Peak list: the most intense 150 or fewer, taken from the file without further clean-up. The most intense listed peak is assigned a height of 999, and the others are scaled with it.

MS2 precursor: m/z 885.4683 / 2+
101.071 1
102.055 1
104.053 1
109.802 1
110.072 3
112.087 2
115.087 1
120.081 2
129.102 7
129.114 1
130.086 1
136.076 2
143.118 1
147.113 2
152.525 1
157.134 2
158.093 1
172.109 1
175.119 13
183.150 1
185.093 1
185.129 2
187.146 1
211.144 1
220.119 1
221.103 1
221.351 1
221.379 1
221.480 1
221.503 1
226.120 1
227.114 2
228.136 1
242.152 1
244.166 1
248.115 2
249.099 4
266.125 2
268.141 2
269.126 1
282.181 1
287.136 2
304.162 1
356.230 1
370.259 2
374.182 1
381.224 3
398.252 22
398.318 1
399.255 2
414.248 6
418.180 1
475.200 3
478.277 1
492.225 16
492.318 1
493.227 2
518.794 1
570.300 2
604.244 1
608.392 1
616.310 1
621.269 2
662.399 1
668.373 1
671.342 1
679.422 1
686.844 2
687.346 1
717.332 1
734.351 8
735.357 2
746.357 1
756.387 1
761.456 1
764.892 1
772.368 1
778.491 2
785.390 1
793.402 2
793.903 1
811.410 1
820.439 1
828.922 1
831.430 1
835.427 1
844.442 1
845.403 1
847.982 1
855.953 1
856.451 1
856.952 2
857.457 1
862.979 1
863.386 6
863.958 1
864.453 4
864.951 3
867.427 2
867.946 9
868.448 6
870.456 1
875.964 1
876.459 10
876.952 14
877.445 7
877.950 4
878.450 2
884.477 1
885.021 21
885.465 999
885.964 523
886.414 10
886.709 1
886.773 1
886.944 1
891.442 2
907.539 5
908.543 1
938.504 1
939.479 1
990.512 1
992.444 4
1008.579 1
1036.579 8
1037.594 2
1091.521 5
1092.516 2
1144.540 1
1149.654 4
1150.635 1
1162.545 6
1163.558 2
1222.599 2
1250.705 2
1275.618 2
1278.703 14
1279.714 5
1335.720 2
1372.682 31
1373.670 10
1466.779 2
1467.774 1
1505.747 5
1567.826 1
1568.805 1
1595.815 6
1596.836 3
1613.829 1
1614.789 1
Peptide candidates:
1. LAGRPIAVEELEGMER	confident
Chemical formula: C75H128N22O25S
Calculated mass: 1768.9142 Da
Error: +4.4 ppm
Explained intensity: 91%
Bonds covered: 15 of 15
Protein match: Flagella accessory protein D (flaD, Q6LWN9)
Protein's organism: Methanococcus maripaludis
Fragment ions:
ion	m/z
imm. E	102.055
imm. M	104.053
imm. R-NH3	112.087
imm. R	129.114
a2	157.134
y1-NH3	158.093
y1	175.119
int. PI-CO	183.150
b2	185.129
int. PI	211.144
b3	242.152
int. PIA	282.181
y2-NH3	287.136
y2	304.162
a4	370.259
b4-NH3	381.224
b4	398.252
b4 M+1	399.255
y3-NH3	418.180
y4-NH3	475.200
b5-NH3	478.277
y4	492.225
y4 M+1	493.227
b10++	518.794
y5-NH3	604.244
b6	608.392
y5	621.269
b7-NH3	662.399
b13++	668.373
b7	679.422
y12++	686.844
y12++ M+1	687.346
y6-NH3	717.332
y6	734.351
y6 M+1	735.357
y13-NH3++	756.387
b8-NH3	761.456
y13++	764.892
b8	778.491
y14++	793.402
y14++ M+1	793.903
y15++	828.922
y7	863.386
precursor-H2O++	876.459
precursor-NH3++	876.952
precursor++	885.465
precursor++ M+1	885.964
b9	907.539
b9 M+1	908.543
y8	992.444
a10	1008.579
b10	1036.579
y9	1091.521
y9 M+1	1092.516
y10-H2O	1144.540
b11	1149.654
y10	1162.545
y10 M+1	1163.558
a12	1250.705
y11	1275.618
b12	1278.703
b12 M+1	1279.714
b13	1335.720
y12	1372.682
b14	1466.779
b14 M+1	1467.774
a15	1567.826
b15	1595.815

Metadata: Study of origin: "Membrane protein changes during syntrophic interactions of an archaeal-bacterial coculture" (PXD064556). The study's record names Nitratidesulfovibrio vulgaris str. Hildenborough and Methanococcus maripaludis S2. Digestion: trypsin. Setup: Orbitrap Exploris 480, HCD.